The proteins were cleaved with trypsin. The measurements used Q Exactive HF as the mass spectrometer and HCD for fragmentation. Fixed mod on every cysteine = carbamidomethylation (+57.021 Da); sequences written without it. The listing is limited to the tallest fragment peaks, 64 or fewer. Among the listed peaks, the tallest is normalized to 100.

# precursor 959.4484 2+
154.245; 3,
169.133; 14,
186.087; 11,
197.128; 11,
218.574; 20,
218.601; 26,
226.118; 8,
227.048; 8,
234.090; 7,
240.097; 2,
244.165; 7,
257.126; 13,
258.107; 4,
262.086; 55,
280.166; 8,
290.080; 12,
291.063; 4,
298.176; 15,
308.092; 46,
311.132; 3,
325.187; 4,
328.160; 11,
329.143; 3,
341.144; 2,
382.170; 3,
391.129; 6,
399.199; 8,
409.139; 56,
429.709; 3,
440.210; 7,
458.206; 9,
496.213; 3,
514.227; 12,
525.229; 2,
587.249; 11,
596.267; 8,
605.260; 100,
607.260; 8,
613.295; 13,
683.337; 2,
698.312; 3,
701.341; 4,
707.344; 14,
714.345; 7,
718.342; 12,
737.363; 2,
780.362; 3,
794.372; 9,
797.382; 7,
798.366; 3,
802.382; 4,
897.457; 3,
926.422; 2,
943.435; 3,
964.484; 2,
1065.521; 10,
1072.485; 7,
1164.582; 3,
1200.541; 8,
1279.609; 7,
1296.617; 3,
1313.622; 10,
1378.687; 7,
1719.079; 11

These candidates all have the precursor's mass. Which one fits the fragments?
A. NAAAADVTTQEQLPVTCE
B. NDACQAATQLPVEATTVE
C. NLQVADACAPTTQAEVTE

NAAAADVTTQEQLPVTCE, labeled A.

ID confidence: near certain, 99%
Peak labels: 169.133 is int. PV-CO, 186.087 is b2, 197.128 is int. PV, 234.090 is int. TC-CO, 240.097 is b3-NH3, 257.126 is b3, 258.107 is int. QE, 262.086 is int. TC, 280.166 is int. PVT-H2O, 290.080 is y2-H2O, 298.176 is int. PVT, 308.092 is y2, 311.132 is b4-NH3, 328.160 is b4, 329.143 is int. AAAD, 382.170 is b5-NH3, 391.129 is y3-H2O, 399.199 is b5, 409.139 is y3, 458.206 is int. PVTC, 496.213 is b6-H2O, 514.227 is b6, 587.249 is y5-H2O, 596.267 is b7-NH3, 605.260 is y5, 613.295 is b7, 714.345 is b8, 718.342 is y6, 797.382 is b9-H2O, 798.366 is b9-NH3, 926.422 is b10-NH3, 943.435 is b10, 1072.485 is b11, 1200.541 is b12, 1296.617 is b13-NH3, 1313.622 is b13